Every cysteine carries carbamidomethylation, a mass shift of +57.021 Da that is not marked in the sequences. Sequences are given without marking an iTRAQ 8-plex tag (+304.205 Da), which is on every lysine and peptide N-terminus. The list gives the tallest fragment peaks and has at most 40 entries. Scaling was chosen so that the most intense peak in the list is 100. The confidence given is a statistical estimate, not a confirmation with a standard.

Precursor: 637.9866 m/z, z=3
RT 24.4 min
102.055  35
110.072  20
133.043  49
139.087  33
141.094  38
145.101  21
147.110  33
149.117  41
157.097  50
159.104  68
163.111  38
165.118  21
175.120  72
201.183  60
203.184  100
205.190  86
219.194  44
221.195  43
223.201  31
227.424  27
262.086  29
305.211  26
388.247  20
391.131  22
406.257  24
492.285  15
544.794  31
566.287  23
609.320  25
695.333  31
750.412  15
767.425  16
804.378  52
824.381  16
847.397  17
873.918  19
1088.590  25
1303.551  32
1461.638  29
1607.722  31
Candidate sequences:
1) TCEESSFCKR | near certain, 99%
PTMs: only the fixed ones
Chemical formula: C65[13C]14H130N22[15N]2O26S2
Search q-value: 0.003
Observed mass: 1910.938 Da
Order not shown by the fragments: S5-K9
Interpreted peaks:
y1+	175.120
y6+	1088.590
y6++	544.794
y7++	609.320
b1+	406.257
b2+	566.287
b3+	695.333
b4+	824.381
y3-NH3+	750.412
imm. E	102.055
imm. C(cam)	133.043
whole tag	305.211

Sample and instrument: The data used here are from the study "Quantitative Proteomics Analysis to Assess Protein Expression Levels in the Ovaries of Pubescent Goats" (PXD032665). The sample originates from Capra hircus. Recorded for this sample: strain: Anhui white goat; material: ovary; itraq mix: prepubertal and pubertal ovaries. Peptides were generated by digestion with trypsin. The instrument in this experiment was Q Exactive HF.